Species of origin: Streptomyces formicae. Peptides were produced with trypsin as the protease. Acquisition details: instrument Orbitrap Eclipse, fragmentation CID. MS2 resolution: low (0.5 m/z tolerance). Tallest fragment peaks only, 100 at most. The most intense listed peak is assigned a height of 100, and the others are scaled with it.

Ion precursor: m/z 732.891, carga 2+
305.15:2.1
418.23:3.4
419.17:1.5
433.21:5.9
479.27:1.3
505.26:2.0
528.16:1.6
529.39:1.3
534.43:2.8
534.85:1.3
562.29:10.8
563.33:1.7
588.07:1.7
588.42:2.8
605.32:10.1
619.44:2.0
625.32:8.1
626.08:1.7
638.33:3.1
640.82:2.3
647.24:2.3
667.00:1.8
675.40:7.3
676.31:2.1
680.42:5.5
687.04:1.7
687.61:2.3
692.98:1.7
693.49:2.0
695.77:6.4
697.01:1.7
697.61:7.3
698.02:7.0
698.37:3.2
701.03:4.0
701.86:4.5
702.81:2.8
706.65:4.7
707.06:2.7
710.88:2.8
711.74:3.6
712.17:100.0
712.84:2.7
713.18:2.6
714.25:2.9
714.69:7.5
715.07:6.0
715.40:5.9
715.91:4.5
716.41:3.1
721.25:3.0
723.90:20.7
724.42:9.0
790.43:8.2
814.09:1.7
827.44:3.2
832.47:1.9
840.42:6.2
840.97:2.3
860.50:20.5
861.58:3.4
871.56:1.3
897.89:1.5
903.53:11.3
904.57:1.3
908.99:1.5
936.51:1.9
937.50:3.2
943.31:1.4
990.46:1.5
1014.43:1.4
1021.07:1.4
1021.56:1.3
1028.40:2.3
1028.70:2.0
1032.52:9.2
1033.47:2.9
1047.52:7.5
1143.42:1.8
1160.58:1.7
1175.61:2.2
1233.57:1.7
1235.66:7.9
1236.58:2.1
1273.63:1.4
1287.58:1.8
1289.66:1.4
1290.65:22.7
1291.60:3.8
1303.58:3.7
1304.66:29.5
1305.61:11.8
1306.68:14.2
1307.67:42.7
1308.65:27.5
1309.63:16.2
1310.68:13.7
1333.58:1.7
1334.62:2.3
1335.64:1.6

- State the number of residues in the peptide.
  10 residues in total.

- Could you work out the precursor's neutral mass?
  1463.767 Da, from (m/z − 1.00728) × 2.

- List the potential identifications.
  [TMTpro]-QEIGQPAFDR (prob. 0.99)

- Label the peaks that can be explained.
  433.21	b1
534.43	a2
562.29	b2
563.33	b2 M+1
605.32	y5
675.40	b3
676.31	b3 M+1
723.90	precursor-H2O++
790.43	y7
860.50	b5
861.58	b5 M+1
903.53	y8
904.57	y8 M+1
1028.70	b7
1032.52	y9
1033.47	y9 M+1
1175.61	b8
1290.65	b9
1291.60	b9 M+1

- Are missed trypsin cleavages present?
  None.